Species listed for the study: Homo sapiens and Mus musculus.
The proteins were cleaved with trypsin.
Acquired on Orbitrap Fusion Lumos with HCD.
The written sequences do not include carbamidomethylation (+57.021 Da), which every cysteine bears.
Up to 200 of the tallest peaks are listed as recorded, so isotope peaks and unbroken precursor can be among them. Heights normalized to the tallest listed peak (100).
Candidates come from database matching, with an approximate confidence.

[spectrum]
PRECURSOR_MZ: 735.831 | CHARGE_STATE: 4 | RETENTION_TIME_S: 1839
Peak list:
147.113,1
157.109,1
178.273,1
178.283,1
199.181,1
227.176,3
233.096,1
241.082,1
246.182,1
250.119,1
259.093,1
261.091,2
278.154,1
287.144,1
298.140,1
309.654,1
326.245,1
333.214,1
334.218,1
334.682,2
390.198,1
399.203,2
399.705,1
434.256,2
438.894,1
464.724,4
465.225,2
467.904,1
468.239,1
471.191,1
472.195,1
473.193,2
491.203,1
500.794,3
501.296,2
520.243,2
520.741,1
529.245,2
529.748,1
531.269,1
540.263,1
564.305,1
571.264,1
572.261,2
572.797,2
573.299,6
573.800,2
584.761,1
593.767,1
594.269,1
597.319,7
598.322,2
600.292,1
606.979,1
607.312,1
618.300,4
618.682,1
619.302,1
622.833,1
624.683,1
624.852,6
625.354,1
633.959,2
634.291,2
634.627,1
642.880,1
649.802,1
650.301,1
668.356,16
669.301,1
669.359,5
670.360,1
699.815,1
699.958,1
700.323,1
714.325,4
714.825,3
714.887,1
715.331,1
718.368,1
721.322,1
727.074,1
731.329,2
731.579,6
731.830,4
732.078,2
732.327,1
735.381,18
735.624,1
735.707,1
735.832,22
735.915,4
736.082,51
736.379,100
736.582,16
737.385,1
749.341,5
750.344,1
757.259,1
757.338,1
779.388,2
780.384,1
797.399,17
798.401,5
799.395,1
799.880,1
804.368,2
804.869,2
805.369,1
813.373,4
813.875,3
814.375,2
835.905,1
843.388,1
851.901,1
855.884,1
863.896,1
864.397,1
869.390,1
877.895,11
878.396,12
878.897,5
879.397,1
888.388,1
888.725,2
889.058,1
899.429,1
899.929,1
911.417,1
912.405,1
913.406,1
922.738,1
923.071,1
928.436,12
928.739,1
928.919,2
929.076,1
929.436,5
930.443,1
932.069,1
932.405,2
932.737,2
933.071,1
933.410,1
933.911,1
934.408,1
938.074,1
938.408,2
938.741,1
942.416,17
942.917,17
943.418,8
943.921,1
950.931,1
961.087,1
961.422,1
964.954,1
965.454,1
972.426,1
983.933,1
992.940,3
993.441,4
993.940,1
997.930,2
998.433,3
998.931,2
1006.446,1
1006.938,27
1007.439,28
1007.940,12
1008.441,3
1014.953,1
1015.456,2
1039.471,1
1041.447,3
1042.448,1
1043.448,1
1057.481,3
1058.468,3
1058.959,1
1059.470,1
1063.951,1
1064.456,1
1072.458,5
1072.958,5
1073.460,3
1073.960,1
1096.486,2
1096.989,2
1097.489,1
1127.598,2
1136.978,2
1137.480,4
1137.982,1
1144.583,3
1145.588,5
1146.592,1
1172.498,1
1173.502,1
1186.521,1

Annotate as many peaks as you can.
y1 (147.11), y2 (278.15), y3 (434.26), y4 (597.32), y5 (668.36), y5++ (334.68), y6 (797.40), y6++ (399.20), y7 (928.44), y7++ (464.72), y8 (1057.48), y8++ (529.25), y9 (1186.52), y9++ (593.77), y12++ (757.34), y15+++ (633.96), y16++ (1014.95), y17++ (1096.49), y17+++ (731.33), y22+++ (928.74), b4 (531.27), b5 (618.30), b5++ (309.65), b6 (749.34), b7 (912.41), b8 (1041.45), b10++ (649.80), b11++ (714.33), b13++ (813.37), b14++ (877.90), b15++ (942.42), b16++ (1006.94), b17++ (1072.46), b18++ (1136.98), b19++ (1172.50), b21+++ (888.39), b22+++ (932.07), y6-H2O (779.39), y6-H2O++ (390.20), y7-NH3 (911.42), y8-H2O (1039.47), y8-H2O++ (520.24), y9-H2O++ (584.76), y16-NH3++ (1006.45), b5-H2O (600.29), b13-H2O++ (804.37), b16-H2O++ (997.93), b16-NH3++ (998.43), b17-NH3++ (1063.95), precursor-NH3++++ (731.58), precursor++++ (735.83), internal EM-CO (233.10), internal EE-H2O (241.08), internal EE (259.09), internal EM (261.09), y6++ isotope (399.71), y7++ isotope (465.23), y8-H2O++ isotope (520.74), y8++ isotope (529.75), y9++ isotope (594.27), y4 isotope (598.32), b5 isotope (619.30), y15+++ isotope (634.29), y15+++ 2nd isotope (634.63), b10++ isotope (650.30), y5 isotope (669.36), y5 2nd isotope (670.36), b11++ isotope (714.83), b11++ 2nd isotope (715.33), precursor-NH3++++ isotope (731.83), precursor-NH3++++ 2nd isotope (732.08), precursor-NH3++++ 3rd isotope (732.33), precursor++++ isotope (736.08), b6 isotope (750.34), y6 isotope (798.40), b13-H2O++ isotope (804.87), b13-H2O++ 2nd isotope (805.37), b13++ isotope (813.88), b13++ 2nd isotope (814.38), b14++ isotope (878.40), b14++ 2nd isotope (878.90), b14++ 3rd isotope (879.40), b21+++ isotope (888.73), b21+++ 2nd isotope (889.06), b7 isotope (913.41), y22+++ isotope (929.08), b22+++ isotope (932.41), b22+++ 2nd isotope (932.74), b22+++ 3rd isotope (933.07), b15++ isotope (942.92), b15++ 2nd isotope (943.42), b15++ 3rd isotope (943.92), b16-NH3++ isotope (998.93), b16++ isotope (1007.44), b16++ 2nd isotope (1007.94), b16++ 3rd isotope (1008.44), y16++ isotope (1015.46), b8 isotope (1042.45), b8 2nd isotope (1043.45), b17-NH3++ isotope (1064.46), b17++ isotope (1072.96), b17++ 2nd isotope (1073.46), b17++ 3rd isotope (1073.96), y17++ isotope (1096.99), y17++ 2nd isotope (1097.49), b18++ isotope (1137.48), b18++ 2nd isotope (1137.98)

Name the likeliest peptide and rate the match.
RPYNSMYETREPTEEEMEAYRMK (0.99)

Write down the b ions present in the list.
b4, b5, b6, b7, b8, b10, b11, b13, b14, b15, b16, b17, b18, b19, b21 and b22.

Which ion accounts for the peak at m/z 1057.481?
You are looking at y8 at m/z 1057.481, which corresponds to the last 8 residues (EMEAYRMK), charge 1+.

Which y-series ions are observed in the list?
y1, y2, y3, y4, y5, y6, y7, y8, y9, y12, y15, y16, y17 and y22.